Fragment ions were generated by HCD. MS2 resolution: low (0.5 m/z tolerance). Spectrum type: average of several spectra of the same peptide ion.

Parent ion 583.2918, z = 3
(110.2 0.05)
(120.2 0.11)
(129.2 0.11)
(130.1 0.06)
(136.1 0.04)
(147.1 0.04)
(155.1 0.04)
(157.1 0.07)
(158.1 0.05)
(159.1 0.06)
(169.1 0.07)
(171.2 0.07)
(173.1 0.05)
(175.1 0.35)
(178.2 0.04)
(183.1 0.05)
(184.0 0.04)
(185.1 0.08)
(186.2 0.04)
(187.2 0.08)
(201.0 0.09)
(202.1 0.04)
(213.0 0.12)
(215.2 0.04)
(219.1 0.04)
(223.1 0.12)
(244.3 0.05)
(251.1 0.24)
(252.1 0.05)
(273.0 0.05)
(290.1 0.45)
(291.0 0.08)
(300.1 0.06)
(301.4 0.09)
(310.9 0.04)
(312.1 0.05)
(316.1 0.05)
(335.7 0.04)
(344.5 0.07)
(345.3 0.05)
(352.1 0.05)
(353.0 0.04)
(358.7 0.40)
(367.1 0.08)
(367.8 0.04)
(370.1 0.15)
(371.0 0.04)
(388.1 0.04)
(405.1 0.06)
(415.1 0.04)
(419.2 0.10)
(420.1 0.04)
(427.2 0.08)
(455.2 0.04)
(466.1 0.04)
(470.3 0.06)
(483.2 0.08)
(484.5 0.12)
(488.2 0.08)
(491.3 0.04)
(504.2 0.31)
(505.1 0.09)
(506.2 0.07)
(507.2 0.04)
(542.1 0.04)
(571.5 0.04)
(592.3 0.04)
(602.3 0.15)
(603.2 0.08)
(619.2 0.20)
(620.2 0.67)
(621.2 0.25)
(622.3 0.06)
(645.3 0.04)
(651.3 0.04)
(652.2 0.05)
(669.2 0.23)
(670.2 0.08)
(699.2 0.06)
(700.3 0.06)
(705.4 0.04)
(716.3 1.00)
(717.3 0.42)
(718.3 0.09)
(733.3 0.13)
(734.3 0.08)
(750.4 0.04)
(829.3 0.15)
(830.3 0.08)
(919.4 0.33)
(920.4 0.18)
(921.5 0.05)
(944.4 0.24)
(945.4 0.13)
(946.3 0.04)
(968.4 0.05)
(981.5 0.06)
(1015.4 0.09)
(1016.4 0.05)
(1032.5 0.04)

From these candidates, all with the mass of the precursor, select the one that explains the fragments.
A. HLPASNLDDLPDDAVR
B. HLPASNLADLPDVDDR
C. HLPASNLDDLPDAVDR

Answer: B, HLPASNLADLPDVDDR. Matched fragment ions of the b and y series: 12 for A, 21 for B and 11 for C.

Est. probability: 99%
Marked peaks: 175.1 (y1), 223.1 (a2), 251.1 (b2), 273.0 (y2-NH3), 290.1 (y2), 358.7 (y6 2+), 367.1 (b7 2+), 388.1 (y3-NH3), 405.1 (y3), 419.2 (b4), 488.2 (b5-H2O), 504.2 (y4), 505.1 (y4 13C), 602.3 (b6-H2O), 619.2 (y5), 620.2 (b6), 621.2 (b6 13C), 699.2 (y6-NH3), 716.3 (y6), 717.3 (y6 13C), 733.3 (b7), 829.3 (y7), 830.3 (y7 13C), 919.4 (b9), 920.4 (b9 13C), 944.4 (y8), 945.4 (y8 13C), 1015.4 (y9), 1016.4 (y9 13C), 1032.5 (b10)